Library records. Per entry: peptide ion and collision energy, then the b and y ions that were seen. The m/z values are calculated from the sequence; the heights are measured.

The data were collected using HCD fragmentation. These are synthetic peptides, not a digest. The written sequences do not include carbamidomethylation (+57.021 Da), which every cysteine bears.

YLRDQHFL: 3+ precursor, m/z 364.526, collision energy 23
132.102 70 y(1)
277.155 10 b(2)
279.170 110 y(2)
407.204 110 b(6)++
408.212 330 y(6)++
416.229 20 y(3)
464.754 999 y(7)++
480.738 30 b(7)++
544.288 20 y(4)
548.283 20 b(4)
676.341 40 b(5)
813.400 30 b(6)
815.416 10 y(6)

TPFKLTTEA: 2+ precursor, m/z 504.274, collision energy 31
199.108 400 b(2)
219.098 90 y(2)
395.229 170 b(7)++
421.193 120 y(4)
453.750 999 y(8)++
474.271 110 b(4)
587.355 230 b(5)
662.372 180 y(6)
688.403 110 b(6)
789.451 180 b(7)
809.440 619 y(7)
906.493 190 y(8)
918.493 140 b(8)

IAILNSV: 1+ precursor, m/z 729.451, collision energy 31
185.128 609 b(2)
205.118 120 y(2)
298.213 999 b(3)
319.161 130 y(3)
411.297 100 b(4)
432.245 80 y(4)
525.340 30 b(5)
545.329 30 y(5)
612.372 50 b(6)

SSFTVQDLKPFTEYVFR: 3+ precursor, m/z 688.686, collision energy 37
175.071 110 b(2)
175.119 100 y(1)
322.140 30 b(3)
322.187 40 y(2)
421.256 40 y(3)
423.187 60 b(4)
529.769 50 y(8)++
584.319 150 y(4)
593.816 50 y(9)++
713.362 60 y(5)
771.901 20 y(12)++
814.409 130 y(6)
821.435 20 y(13)++
871.959 20 y(14)++
961.478 100 y(7)
1058.531 999 y(8)
1186.625 110 y(9)
1299.710 40 y(10)
1414.737 40 y(11)
1542.795 10 y(12)

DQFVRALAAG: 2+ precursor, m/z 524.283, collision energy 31
147.076 430 y(2)
218.114 170 y(3)
244.093 629 b(2)
323.669 50 b(5)++
391.161 130 b(3)
402.235 40 y(5)
415.730 50 b(7)++
451.248 40 b(8)++
490.230 20 b(4)
558.336 220 y(6)
646.331 90 b(5)
657.404 420 y(7)
804.473 999 y(8)
830.452 290 b(7)
901.489 300 b(8)

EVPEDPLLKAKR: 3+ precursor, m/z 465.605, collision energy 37
175.119 280 y(1)
229.118 90 b(2)
251.677 40 y(4)++
303.214 70 y(2)
308.219 50 y(5)++
326.171 80 b(3)
364.761 60 y(6)++
374.251 390 y(3)
413.287 999 y(7)++
455.214 40 b(4)
470.801 190 y(8)++
502.346 589 y(4)
535.322 180 y(9)++
583.848 260 y(10)++
615.430 529 y(5)
728.514 190 y(6)
825.567 889 y(7)
940.594 260 y(8)
1069.636 170 y(9)

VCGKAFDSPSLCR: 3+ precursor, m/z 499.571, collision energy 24
175.119 20 y(1)
260.106 170 b(2)
316.663 679 y(5)++
332.168 20 b(6)++
335.150 60 y(2)
360.179 120 y(6)++
389.681 80 b(7)++
433.197 130 b(8)++
445.223 10 b(4)
448.234 100 y(3)
481.724 40 b(9)++
516.260 10 b(5)
525.240 20 b(10)++
535.266 320 y(4)
590.793 30 y(10)++
619.303 679 y(11)++
632.318 539 y(5)
663.328 50 b(6)
699.319 999 y(12)++
719.350 150 y(6)
778.355 80 b(7)
834.377 60 y(7)
865.387 150 b(8)
981.446 40 y(8)
1052.483 50 y(9)

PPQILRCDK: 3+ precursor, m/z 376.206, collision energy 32
147.113 240 y(1)
195.113 50 b(2)
262.140 70 y(2)
289.639 10 y(4)++
323.171 120 b(3)
346.181 40 y(5)++
353.224 10 b(6)++
402.723 120 y(6)++
422.170 160 y(3)
436.255 70 b(4)
466.753 210 y(7)++
490.753 30 b(8)++
515.279 929 y(8)++
578.271 190 y(4)
691.356 509 y(5)
804.440 999 y(6)
932.498 519 y(7)

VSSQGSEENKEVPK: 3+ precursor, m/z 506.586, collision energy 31
147.113 70 y(1)
187.108 260 b(2)
244.166 889 y(2)
343.234 80 y(3)
357.711 20 y(6)++
472.277 40 y(4)
486.753 20 y(8)++
530.269 50 y(9)++
558.780 470 y(10)++
588.262 10 b(11)++
600.372 20 y(5)
622.810 140 y(11)++
637.797 40 b(12)++
666.326 739 y(12)++
675.294 10 b(7)
709.842 999 y(13)++
714.414 50 y(6)
843.457 80 y(7)
972.500 40 y(8)
1059.532 40 y(9)
1116.553 190 y(10)
1175.517 170 b(11)

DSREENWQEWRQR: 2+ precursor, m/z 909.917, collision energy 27
175.119 70 y(1)
303.178 20 y(2)
359.167 30 b(3)
488.210 30 b(4)
617.253 50 b(5)
645.358 100 y(4)
730.837 30 y(10)++
731.295 60 b(6)
822.861 160 b(12)++
852.404 999 y(12)++
1088.538 20 y(7)
1174.476 60 b(9)
1202.581 20 y(8)
1331.624 20 y(9)

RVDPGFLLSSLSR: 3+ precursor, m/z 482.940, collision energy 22
175.119 20 y(1)
262.151 60 y(2)
275.153 40 y(5)++
331.695 120 y(6)++
336.677 70 b(6)++
371.204 40 b(3)
375.235 100 y(3)
388.237 50 y(7)++
393.219 260 b(7)++
449.761 150 b(8)++
462.267 250 y(4)
493.277 80 b(9)++
525.278 200 b(5)
549.299 999 y(5)
662.383 509 y(6)
672.346 799 b(6)
775.467 70 y(7)
785.430 689 b(7)
898.515 50 b(8)